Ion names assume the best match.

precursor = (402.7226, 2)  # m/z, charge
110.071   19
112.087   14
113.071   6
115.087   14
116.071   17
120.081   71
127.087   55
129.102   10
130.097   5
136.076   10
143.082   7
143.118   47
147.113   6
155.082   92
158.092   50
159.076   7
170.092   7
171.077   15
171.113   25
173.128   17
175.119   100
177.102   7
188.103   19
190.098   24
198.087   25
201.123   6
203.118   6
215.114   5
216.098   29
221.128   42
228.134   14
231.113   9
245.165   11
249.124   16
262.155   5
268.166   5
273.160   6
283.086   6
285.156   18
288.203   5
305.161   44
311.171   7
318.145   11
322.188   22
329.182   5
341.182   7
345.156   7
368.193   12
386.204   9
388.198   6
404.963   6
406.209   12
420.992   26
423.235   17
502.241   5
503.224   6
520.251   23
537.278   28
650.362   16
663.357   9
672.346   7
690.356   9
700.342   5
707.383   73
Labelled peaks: 175.12 = y(1) +R | 322.19 = y(2) +F | 423.24 = y(3) +T | 537.28 = y(4) +N | 650.36 = y(5) +L | 707.38 = y(6) +G | 155.08 = b(2) +PG | 268.17 = b(3) +L | 158.09 = y(1)-NH3 | 305.16 = y(2)-NH3 | 406.21 = y(3)-NH3 | 520.25 = y(4)-NH3 | 690.36 = y(6)-NH3 | 127.09 = a(2) | 143.12 = internal-GL-CO | 171.11 = internal-GL | 188.10 = internal-NT-CO | 198.09 = internal-NT-H2O | 216.10 = internal-NT | 221.13 = internal-TF-CO | 228.13 = internal-LN | 231.11 = internal-TF-H2O | 249.12 = internal-TF | 285.16 = internal-GLN | 311.17 = internal-LNT-H2O | 329.18 = internal-LNT | 386.20 = internal-GLNT | 112.09 = imm R-NH3 | 120.08 = imm F
Sequence: PGLNTFR
Posterior probability: 0.99
Molecular formula: C36H57N11O10 | Calculated monoisotopic mass: 803.4290 Da | Precursor error: +2.1 ppm | Share of listed intensity explained: 73% | Backbone bonds with an ion: 6 of 6 | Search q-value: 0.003 | Protein match: Transferrin-like domain-containing protein (O3P69_000894, A0AAW0UVA1) | Residues: 690-696 | Organism: Scylla paramamosain | Termini: one end was not made by the enzyme | Order taken from the database: none

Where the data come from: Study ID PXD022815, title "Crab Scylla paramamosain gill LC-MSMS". This one is from Scylla paramamosain. Proteolysis: trypsin. These are HCD spectra acquired on Orbitrap Fusion Lumos.